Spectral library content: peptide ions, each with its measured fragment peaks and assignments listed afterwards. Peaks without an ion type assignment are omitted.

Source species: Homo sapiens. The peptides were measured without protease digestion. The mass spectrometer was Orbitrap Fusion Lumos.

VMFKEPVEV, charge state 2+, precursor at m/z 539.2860
102.0553;751(immonium E) 118.0867;1620(y1+) 120.0812;934(immonium F) 197.1290;352(int(PV))
203.1220;6869(a2+) 229.1191;5580(y2-H2O+) 231.1170;2416(b2+) 247.1296;940(y2+)
276.1716;778(int(FK)) 326.1723;694(int(EPV)) 405.2148;488(int(FKE)) 443.2518;3029(y4+)
454.2680;666(int(KEPV)) 502.2681;436(int(FKEP)) 506.2814;388(b4+) 536.2554;560(int(MFKE))
572.2952;759(y5+) 617.3145;496(b5-H2O+) 635.3250;2446(b5+) 700.3912;1533(y6+)
704.3831;399(a6+) 732.3785;2593(b6+) 803.4506;1802(a7+) 813.4344;376(b7-H2O+)
829.4501;710(y7-H2O+) 831.4474;5507(b7+) 847.4598;9999(y7+) 960.4895;2839(b8+)
978.5041;3432(y8+)
Match probability: 0.99

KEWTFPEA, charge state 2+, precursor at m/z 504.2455
120.0810;2580(immonium F) 201.0875;962(y2-H2O+) 219.0981;397(y2+) 240.1352;465(b2-H2O+)
258.1455;354(b2+) 298.1405;989(y3-H2O+) 316.1513;5429(y3+) 444.2247;424(b3+)
527.2631;655(b4-H2O+) 545.2736;1172(b4+) 664.3495;809(a5+) 674.3322;2802(b5-H2O+)
692.3431;9999(b5+) 900.4300;374(b7-H2O+) 918.4396;1867(b7+)
Match probability: 0.99

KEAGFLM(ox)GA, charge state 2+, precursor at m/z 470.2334
102.0552;398(immonium E) 120.0810;1019(immonium F) 147.0767;3789(y2+) 230.1141;633(y3-CH4SO+)
240.1347;816(b2-H2O+) 258.1455;325(b2+) 276.1357;397(int(AGF)) 294.1128;2121(y3+)
323.6827;563(b6++) 329.1830;655(b3+) 343.1989;573(y4-CH4SO+) 389.2196;636(int(AGFL))
407.1972;670(y4+) 505.2786;431(a5+) 533.2736;4194(b5+) 618.3273;627(y7-CH4SO+)
618.3632;1027(a6+) 628.3466;375(b6-H2O+) 646.3583;9999(b6+) 729.3956;2563(b7-CH4SO+)
747.3707;849(y8-CH4SO+) 793.3950;3701(b7+) 850.4169;622(b8+)
Match probability: 0.99

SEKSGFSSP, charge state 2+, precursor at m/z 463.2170
116.0711;9999(y1+) 120.0812;677(immonium F) 185.0927;280(y2-H2O+) 189.0877;1128(a2+)
203.1035;2573(y2+) 217.0829;741(b2+) 292.1304;195(int(SGF)) 345.1783;332(b3+)
379.1628;420(int(SGFS)) 396.6816;161(b8-H2O++) 414.2001;465(b4-H2O+) 420.2259;441(int(KSGF))
432.2105;525(b4+) 489.2319;288(b5+) 608.3063;829(a6+) 618.2906;365(b6-H2O+)
636.3014;1393(b6+) 695.3386;559(a7+) 705.3232;1786(b7-H2O+) 709.3543;1323(y7+)
723.3339;1772(b7+) 782.3707;464(a8+) 792.3556;1421(b8-H2O+) 810.3662;2439(b8+)
Match probability: 0.99

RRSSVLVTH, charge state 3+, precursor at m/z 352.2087
110.0716;5800(immonium H) 156.0771;7763(y1+) 200.6246;221(b3++) 239.1145;773(y2-H2O+)
257.1251;1660(y2+) 313.2095;361(b2+) 356.1939;434(y3+) 372.2469;536(a3+)
399.2601;365(int(SVLV)) 459.2794;464(a4+) 469.2784;527(y4+) 470.2485;1327(b4-NH3+)
487.2743;1013(b4+) 558.3492;2668(a5+) 569.3173;1843(b5-NH3+) 586.3439;2763(b5+)
671.4335;6274(a6+) 682.4019;1683(b6-NH3+) 699.4286;9999(b6+) 770.5026;4699(a7+)
798.4976;4802(b7+) 871.5494;2519(a8+) 881.5338;3435(b8-H2O+) 899.5449;1889(b8+)
1054.6139;6298(precursor+)
Match probability: 0.99

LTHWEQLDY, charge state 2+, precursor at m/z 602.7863
102.0553;539(immonium E) 110.0717;529(immonium H) 136.0763;4714(immonium Y) 182.0818;6122(y1+)
201.1242;754(int(LD-CO)) 229.1192;1219(int(LD)) 279.0984;911(y2-H2O+) 297.1092;4550(y2+)
352.1992;1820(b3+) 510.2847;631(a4+) 538.2792;1666(b4+) 554.2375;444(int(THWE))
667.3225;2778(b5+) 767.3851;1103(a6+) 777.3692;593(b6-H2O+) 795.3814;9999(b6+)
880.4731;666(a7+) 890.4554;695(b7-H2O+) 891.4451;443(b7-NH3+) 908.4658;4301(b7+)
1023.4919;6694(b8+)
Match probability: 0.99